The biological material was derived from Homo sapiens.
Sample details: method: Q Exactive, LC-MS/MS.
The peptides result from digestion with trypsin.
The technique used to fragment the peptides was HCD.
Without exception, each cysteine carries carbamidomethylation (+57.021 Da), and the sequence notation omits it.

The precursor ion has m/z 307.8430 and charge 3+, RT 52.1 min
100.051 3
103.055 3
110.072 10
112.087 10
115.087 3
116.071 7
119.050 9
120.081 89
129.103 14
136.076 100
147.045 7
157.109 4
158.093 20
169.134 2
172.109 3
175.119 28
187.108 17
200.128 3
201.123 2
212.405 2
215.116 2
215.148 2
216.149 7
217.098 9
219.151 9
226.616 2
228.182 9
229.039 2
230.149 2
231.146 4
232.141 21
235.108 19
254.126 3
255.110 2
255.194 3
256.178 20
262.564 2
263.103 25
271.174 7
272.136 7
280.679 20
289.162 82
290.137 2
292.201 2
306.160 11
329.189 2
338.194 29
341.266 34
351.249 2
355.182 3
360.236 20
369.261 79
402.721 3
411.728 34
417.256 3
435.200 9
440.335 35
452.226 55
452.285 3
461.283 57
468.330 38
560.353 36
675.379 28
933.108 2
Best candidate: VFDVTKGR - 0.99
Modified residues: none | Elemental formula: C41H68N12O12 | Bond coverage: 7 of 7 | Source protein: Membrane-associated progesterone receptor component 1 (PGRMC1, O00264) | Residues: 97-104 | Taxon: Homo sapiens | Neutral mass: 920.507 Da | Order not shown by the fragments: none
Ions assigned:
ion	m/z
y1	175.119
y2	232.141
y3	360.236
y4	461.283
y4^2	231.146
y5	560.353
y5^2	280.679
y6	675.379
y6^2	338.194
y7^2	411.728
y1-H2O	157.109
y1-NH3	158.093
y2-NH3	215.116
y3-NH3^2	172.109
y6-H2O^2	329.189
y7-H2O^2	402.721
a2	219.151
imm R-NH3	112.087
imm F	120.081